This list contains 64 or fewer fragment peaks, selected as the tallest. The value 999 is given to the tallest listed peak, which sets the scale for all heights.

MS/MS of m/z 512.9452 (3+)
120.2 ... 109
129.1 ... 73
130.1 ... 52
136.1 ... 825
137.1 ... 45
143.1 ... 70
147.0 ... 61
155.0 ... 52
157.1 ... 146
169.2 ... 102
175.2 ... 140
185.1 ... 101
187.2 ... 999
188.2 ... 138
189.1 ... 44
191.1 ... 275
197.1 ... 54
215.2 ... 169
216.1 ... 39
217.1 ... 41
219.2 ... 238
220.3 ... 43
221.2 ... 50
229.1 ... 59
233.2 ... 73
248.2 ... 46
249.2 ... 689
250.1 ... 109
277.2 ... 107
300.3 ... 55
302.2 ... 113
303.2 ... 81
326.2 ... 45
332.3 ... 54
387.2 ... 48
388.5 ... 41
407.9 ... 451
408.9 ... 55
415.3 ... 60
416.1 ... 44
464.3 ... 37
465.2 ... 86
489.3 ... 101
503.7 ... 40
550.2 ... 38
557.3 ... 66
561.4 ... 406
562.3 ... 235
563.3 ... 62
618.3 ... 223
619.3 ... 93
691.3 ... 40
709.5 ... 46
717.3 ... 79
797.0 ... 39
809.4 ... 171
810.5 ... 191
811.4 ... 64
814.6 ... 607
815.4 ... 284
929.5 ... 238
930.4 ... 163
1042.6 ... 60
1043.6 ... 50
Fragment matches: Imm-F = 120.2 | Imm-Y = 136.1 | y1-H2O = 157.1 | y1 = 175.2 | a2 = 249.2 | b2 = 277.2 | y6++ = 407.9 | y7++ = 465.2 | y3 = 489.3 | y9++ = 557.3 | y4 = 618.3 | y4 M+1 = 619.3 | y5 = 717.3 | y6 = 814.6 | y6 M+1 = 815.4 | y7 = 929.5 | y7 M+1 = 930.4 | y8 = 1042.6 | y8 M+1 = 1043.6
Ranked matches:
* YIFAIDPVEWKR (prob. 99%)
Modified residues: none
Calculated mass: 1535.8136 Da
Error: +0.1 ppm
Share of listed intensity explained: 48%
Cleavages seen: 9 of 11
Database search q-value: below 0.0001
Measured neutral mass: 1535.814 Da

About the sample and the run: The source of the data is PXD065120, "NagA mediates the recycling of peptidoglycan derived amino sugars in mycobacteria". The analysed material came from Mycolicibacterium smegmatis. Experimental condition: material: whole cells; medium: Middlebrook 7H9; time: mid-exponential phase (OD600 0.8); genotype: wild type. Protease used: trypsin. Source instrument: Orbitrap Fusion. Expect fragment mass errors of up to 0.5 m/z.